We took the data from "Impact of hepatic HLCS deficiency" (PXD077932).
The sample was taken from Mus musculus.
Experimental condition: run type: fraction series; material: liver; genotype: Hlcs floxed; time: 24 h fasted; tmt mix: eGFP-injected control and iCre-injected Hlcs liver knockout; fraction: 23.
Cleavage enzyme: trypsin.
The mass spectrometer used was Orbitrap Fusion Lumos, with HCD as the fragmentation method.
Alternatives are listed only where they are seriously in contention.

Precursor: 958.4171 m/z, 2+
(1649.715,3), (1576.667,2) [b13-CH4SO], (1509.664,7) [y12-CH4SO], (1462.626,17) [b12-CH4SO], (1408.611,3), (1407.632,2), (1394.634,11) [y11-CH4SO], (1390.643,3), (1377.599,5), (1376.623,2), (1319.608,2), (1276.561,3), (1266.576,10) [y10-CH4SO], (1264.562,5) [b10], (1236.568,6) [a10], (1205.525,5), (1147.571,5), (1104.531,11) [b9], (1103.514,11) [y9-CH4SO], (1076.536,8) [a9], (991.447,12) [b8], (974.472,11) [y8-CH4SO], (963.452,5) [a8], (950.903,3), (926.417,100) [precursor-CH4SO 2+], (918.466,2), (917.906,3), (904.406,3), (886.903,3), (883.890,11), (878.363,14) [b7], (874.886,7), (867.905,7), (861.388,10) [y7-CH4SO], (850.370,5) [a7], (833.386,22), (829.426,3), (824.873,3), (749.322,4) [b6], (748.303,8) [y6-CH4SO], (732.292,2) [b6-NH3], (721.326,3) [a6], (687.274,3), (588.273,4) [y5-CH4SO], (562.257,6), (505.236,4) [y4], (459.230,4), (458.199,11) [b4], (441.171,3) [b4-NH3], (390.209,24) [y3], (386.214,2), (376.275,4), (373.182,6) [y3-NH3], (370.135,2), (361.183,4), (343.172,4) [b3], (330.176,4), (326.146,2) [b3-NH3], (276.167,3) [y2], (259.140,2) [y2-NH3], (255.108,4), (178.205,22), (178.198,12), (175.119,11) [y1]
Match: ADRDQYELLC(cam)M(ox)DNTR
ID confidence: 99%
Other contenders: none
Modifications: carbamidomethylation on C10 and oxidation on M11 | Molecular formula: C76H122N24O30S2 | Cleavages seen: 11 of 14 | From protein: Inhibitor of carbonic anhydrase (Inhca, Q9DBD0) | Residues: 237-251 | Measured neutral mass: 1914.820 Da